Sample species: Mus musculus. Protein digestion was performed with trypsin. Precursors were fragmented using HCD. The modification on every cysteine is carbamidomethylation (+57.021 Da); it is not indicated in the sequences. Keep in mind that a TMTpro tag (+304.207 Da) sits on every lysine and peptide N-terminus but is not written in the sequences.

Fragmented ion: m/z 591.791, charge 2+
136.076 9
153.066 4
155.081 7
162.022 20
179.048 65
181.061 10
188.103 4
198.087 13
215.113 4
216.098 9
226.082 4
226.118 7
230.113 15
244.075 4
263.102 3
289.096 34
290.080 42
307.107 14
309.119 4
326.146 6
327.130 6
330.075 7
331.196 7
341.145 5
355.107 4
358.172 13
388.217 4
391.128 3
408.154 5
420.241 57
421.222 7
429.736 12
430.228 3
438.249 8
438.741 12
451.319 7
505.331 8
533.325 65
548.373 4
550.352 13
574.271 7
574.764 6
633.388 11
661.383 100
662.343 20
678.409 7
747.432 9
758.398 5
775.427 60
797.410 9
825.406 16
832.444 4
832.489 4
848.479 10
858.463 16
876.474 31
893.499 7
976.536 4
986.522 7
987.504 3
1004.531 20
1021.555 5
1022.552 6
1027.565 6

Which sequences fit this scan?
DIQNTQC [very strong]

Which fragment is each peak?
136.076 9 ?
153.066 4 ?
155.081 7 ?
162.022 20 ?
179.048 65 y1
181.061 10 ?
188.103 4 int NT-CO
198.087 13 int NT-H2O
215.113 4 ?
216.098 9 int NT
226.082 4 ?
226.118 7 ?
230.113 15 int TQ
244.075 4 ?
263.102 3 ?
289.096 34 y2-H2O
290.080 42 y2-NH3
307.107 14 y2
309.119 4 ?
326.146 6 ?
327.130 6 ?
330.075 7 ?
331.196 7 ?
341.145 5 ?
355.107 4 ?
358.172 13 ?
388.217 4 ?
391.128 3 y3-NH3
408.154 5 y3
420.241 57 b1
421.222 7 ?
429.736 12 ?
430.228 3 ?
438.249 8 ?
438.741 12 ?
451.319 7 ?
505.331 8 a2
533.325 65 b2
548.373 4 ?
550.352 13 ?
574.271 7 ?
574.764 6 ?
633.388 11 a3
661.383 100 b3
662.343 20 ?
678.409 7 ?
747.432 9 a4
758.398 5 b4-NH3
775.427 60 b4
797.410 9 ?
825.406 16 ?
832.444 4 ?
832.489 4 ?
848.479 10 a5
858.463 16 b5-H2O
876.474 31 b5
893.499 7 ?
976.536 4 a6
986.522 7 b6-H2O
987.504 3 b6-NH3
1004.531 20 b6
1021.555 5 ?
1022.552 6 ?
1027.565 6 ?